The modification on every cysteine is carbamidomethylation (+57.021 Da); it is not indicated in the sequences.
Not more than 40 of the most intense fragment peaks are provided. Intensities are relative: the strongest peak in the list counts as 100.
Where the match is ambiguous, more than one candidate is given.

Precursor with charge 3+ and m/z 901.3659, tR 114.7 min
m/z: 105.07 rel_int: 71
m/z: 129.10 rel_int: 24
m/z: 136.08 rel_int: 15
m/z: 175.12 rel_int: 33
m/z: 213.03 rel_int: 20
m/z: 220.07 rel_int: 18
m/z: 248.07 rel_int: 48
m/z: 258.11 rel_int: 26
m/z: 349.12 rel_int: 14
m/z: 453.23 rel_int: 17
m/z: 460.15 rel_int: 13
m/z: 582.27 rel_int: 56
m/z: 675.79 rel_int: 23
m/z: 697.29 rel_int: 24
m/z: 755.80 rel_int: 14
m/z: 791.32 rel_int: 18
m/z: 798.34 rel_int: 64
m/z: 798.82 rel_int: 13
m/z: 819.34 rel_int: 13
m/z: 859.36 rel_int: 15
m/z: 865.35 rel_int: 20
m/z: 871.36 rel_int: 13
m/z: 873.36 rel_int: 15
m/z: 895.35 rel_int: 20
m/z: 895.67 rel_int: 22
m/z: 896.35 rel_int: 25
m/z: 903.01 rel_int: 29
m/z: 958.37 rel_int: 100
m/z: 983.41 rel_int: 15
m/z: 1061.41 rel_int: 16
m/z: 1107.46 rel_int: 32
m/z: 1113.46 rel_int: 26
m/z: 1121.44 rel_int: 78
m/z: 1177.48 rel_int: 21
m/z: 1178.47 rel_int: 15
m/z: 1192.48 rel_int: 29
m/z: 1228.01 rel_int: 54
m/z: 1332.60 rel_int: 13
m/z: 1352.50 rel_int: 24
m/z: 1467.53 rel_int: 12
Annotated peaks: 136.08 imm Y; 175.12 y1; 220.07 a2; 248.07 b2; 349.12 b3; 453.23 y3; 460.15 b4-H2O; 582.27 y4; 675.79 b11++; 697.29 y5; 755.80 b12++; 791.32 b13++; 798.34 y6; 895.35 precursor-H2O+++; 896.35 y14-H2O++; 958.37 y7; 983.41 y15++; 1107.46 b9; 1121.44 y8; 1177.48 y18++; 1192.48 y9; 1228.01 y19++; 1352.50 y10; 1467.53 y11
Peptide matches:
1. SCTECVRVDKDCAYCTDEMFR (0.99)
Monoisotopic mass: 2701.0699 Da; Error: +2.2 ppm; From protein: Integrin beta-4 (ITGB4, P16144); Species: Homo sapiens; Order not fixed by the main ion series: S1-C2, E4-V6, R7-D9, M19-F20

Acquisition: organism=Homo sapiens. Sample conditions: material: cell line; strain: OVCA433. The digest was prepared with trypsin. The method of fragmentation was HCD.